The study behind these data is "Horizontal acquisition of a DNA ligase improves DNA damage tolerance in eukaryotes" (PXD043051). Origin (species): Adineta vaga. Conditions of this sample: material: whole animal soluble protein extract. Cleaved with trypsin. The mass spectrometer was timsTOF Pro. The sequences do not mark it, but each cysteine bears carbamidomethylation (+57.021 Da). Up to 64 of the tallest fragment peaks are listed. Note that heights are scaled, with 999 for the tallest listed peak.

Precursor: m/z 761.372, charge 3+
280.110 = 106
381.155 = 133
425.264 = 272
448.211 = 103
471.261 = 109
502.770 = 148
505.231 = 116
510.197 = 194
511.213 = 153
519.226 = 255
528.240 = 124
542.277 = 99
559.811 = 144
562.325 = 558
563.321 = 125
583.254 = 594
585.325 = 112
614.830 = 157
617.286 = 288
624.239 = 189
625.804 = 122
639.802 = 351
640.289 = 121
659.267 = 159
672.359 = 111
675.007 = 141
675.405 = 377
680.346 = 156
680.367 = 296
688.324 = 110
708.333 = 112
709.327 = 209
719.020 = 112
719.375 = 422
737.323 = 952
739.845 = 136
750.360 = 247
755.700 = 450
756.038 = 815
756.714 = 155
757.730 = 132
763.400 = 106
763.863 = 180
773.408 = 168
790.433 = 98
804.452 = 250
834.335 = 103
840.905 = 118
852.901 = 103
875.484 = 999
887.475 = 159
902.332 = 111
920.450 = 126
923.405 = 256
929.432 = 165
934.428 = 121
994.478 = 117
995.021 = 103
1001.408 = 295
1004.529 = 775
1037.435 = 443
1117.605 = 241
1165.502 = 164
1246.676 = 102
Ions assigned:
| m/z | ion |
|---|---|
| 425.264 | y3 +LHR |
| 562.325 | y4 +H |
| 675.405 | y5 +I |
| 804.452 | y6 +E |
| 875.484 | y7 +A |
| 1004.529 | y8 +E |
| 502.770 | y8++ |
| 1117.605 | y9 +L |
| 680.367 | y11++ +NQ |
| 773.408 | y12++ +W |
| 680.346 | y16+++ |
| 381.155 | b4 |
| 510.197 | b5 +E |
| 624.239 | b6 +N |
| 737.323 | b7 +L |
| 923.405 | b8 +W |
| 1037.435 | b9 +N |
| 519.226 | b9++ |
| 1165.502 | b10 +Q |
| 583.254 | b10++ |
| 639.802 | b11++ +L |
| 739.845 | b13++ +EA |
| 929.432 | b16++ +EIH |
| 614.830 | y10-NH3++ |
| 709.327 | a7 |
| 755.700 | precursor-NH3+++ |
| 542.277 | internal LWNQ |
| 756.038 | precursor-NH3+++ 13C |
Peptide call: GADHENLWNQLEAEIHLHR 99%
Modifications: none; Backbone bonds with an ion: 14 of 18; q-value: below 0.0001; Neutral mass: 2281.094 Da; Order taken from the database: G1-D3, L17-R19